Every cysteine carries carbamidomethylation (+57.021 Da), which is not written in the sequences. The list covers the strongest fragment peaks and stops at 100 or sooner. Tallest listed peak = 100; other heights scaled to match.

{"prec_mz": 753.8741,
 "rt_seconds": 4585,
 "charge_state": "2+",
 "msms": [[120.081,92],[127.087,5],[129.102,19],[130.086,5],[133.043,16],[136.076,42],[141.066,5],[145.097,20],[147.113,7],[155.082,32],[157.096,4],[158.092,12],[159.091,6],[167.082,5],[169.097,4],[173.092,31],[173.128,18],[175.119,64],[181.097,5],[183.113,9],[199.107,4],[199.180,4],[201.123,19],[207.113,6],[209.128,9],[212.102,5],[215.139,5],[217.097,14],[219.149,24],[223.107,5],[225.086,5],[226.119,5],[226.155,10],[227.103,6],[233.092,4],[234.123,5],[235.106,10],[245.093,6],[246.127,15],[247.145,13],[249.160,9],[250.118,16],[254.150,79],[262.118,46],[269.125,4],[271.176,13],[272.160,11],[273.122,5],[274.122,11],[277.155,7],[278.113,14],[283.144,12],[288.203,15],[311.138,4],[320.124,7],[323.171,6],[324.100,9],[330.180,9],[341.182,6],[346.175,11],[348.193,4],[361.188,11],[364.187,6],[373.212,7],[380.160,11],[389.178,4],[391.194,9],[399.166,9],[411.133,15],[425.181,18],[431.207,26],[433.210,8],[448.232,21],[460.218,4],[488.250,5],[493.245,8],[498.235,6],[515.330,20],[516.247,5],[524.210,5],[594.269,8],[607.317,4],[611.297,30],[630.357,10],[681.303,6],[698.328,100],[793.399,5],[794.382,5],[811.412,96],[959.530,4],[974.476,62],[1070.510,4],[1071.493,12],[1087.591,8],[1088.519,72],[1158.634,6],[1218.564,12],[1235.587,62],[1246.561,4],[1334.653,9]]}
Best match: ATVFNYLSYCIR 99%
Modified residues: only the fixed ones
Formula: C69H103N17O19S
Monoisotopic mass: 1505.7337 Da
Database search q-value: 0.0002
Marked peaks: y5 698.328 | y6 811.412 | immonium F 120.081 | b3-H2O 254.150 | y8 1088.519 | y1 175.119 | y7 974.476 | y9 1235.587 | int(FN) 262.118 | immonium Y 136.076 | b2-H2O 155.082 | b2 173.092 | y4 611.297 | y3-NH3 431.207 | int(VF-CO) 219.149 | y3 448.232 | a2 145.097 | int(TV) 201.123 | int(TV-CO) 173.128 | int(FNY) 425.181 | immonium C(cam) 133.043 | int(NY-CO) 250.118 | int(CI-CO) 246.127 | int(SYC) 411.133 | y2 288.203 | int(NY) 278.113 | y2-NH3 271.176 | int(VF) 247.145 | y9-NH3 1218.564 | y8-NH3 1071.493 | y1-NH3 158.092 | b3 272.160 | int(CI) 274.122 | int(VFN) 361.188 | int(YLS-H2O) 346.175 | int(YC) 324.100 | int(TV-H2O) 183.113 | int(TVF-H2O) 330.180 | int(YL-CO) 249.160 | y10 1334.653 | y4-NH3 594.269 | int(YL) 277.155 | y5-NH3 681.303 | int(YLS) 364.187 | b5-NH3 516.247 | y6-NH3 794.382 | int(FN-CO) 234.123 | y6-H2O 793.399 | int(TVF) 348.193 | y8-H2O 1070.510

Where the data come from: Enzyme used for proteolysis: trypsin. Source instrument: Q Exactive.